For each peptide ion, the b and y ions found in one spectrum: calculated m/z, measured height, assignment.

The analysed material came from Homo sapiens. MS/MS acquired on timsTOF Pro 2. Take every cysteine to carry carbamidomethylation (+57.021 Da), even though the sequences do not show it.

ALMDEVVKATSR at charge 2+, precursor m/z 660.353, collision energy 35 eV
363.199	83	y3
560.238	10	b5
562.331	37	y5
659.307	79	b6
661.399	100	y6
760.468	21	y7
889.510	10	y8
1004.537	45	y9
1135.578	57	y10

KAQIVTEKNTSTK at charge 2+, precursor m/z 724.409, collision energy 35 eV
328.198	37	b3
335.193	44	y3
436.240	7	y4
441.282	80	b4
540.350	90	b5
550.283	53	y5
641.398	42	b6
678.378	45	y6
770.441	32	b7
807.421	55	y7
898.536	15	b8
908.468	86	y8
1007.537	100	y9
1012.579	20	b9
1113.626	28	b10
1120.621	37	y10
1200.658	18	b11
1248.679	14	y11
1301.706	16	b12
1319.717	15	y12

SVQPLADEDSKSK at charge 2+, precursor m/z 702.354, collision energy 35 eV
315.166	55	b3
808.368	77	y7
879.405	100	y8
1042.469	35	b10
1089.542	82	y10

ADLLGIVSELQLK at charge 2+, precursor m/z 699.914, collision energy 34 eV
300.155	67	b3
388.255	51	y3
413.239	67	b4
470.261	87	b5
501.340	60	y4
583.345	53	b6
630.382	23	y5
682.413	33	b7
717.414	95	y6
769.445	74	b8
816.483	58	y7
929.567	61	y8
986.588	100	y9
1099.672	43	y10

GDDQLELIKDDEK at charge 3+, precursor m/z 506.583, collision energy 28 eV
374.198	38	y6++
391.182	33	y3
416.141	37	b4
430.740	100	y7++
495.261	78	y8++
506.209	81	y4
551.803	53	y9++
634.304	50	y5
673.346	79	y11++
747.388	93	y6
860.472	55	y7
989.515	58	y8
1102.599	59	y9

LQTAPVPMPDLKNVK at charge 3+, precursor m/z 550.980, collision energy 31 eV
242.150	28	b2
246.181	25	y2
301.205	29	y5++
343.198	28	b3
360.224	20	y3
407.245	24	y7++
414.235	30	b4
472.765	29	y8++
488.319	20	y4
511.287	18	b5
521.292	42	y9++
570.826	20	y10++
601.403	31	y5
610.356	35	b6
619.352	24	y11++
654.871	29	y12++
703.379	11	b13++
705.395	31	y13++
707.409	20	b7
716.430	20	y6
752.913	15	b14++
813.483	100	y7
838.449	23	b8
944.523	10	y8
1041.576	64	y9
1140.645	4	y10
1237.697	4	y11

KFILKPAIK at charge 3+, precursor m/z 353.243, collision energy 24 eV
260.197	38	y2
276.171	32	b2
331.234	94	y3
389.255	41	b3
391.779	58	y7++
428.287	100	y4
502.339	29	b4
556.382	59	y5
630.434	23	b5
669.466	65	y6
782.550	31	y7
798.524	41	b7

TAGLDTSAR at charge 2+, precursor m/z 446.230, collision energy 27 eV
230.114	10	b3
333.188	20	y3
434.236	20	y4
458.225	8	b5
549.263	43	y5
662.347	19	y6
719.368	100	y7
790.405	17	y8

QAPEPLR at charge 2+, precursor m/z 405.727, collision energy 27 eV
288.203	5	y2
297.156	6	b3
385.256	34	y3
514.298	11	y4
611.351	100	y5
682.388	6	y6

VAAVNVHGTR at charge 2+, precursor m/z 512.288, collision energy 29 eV
242.150	23	b3
333.188	60	y3
455.261	22	b5
470.247	69	y4
554.330	18	b6
569.315	36	y5
683.358	87	y6
691.389	13	b7
748.410	13	b8
782.427	100	y7
849.458	7	b9
853.464	81	y8
924.501	30	y9

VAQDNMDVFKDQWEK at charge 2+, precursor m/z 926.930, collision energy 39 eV
462.235	69	y3
590.293	77	y4
705.320	100	y5
774.309	38	b7
833.415	36	y6
873.377	74	b8
980.484	55	y7
1020.445	36	b9
1079.552	15	y8
1148.541	99	b10
1263.567	59	b11
1325.620	36	y10
1439.662	33	y11
1554.689	38	y12

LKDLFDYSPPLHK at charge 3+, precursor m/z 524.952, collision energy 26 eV
357.213	31	b3
366.700	62	b6++
397.256	30	y3
421.232	33	y7++
470.297	21	b4
491.748	36	b8++
494.309	32	y4
552.280	32	y9++
591.361	100	y5
608.822	44	y10++
617.366	25	b5
666.335	40	y11++
678.393	32	y6
730.383	38	y12++
732.393	32	b6
841.457	51	y7
895.456	14	b7
956.484	24	y8
982.488	35	b8
1103.552	31	y9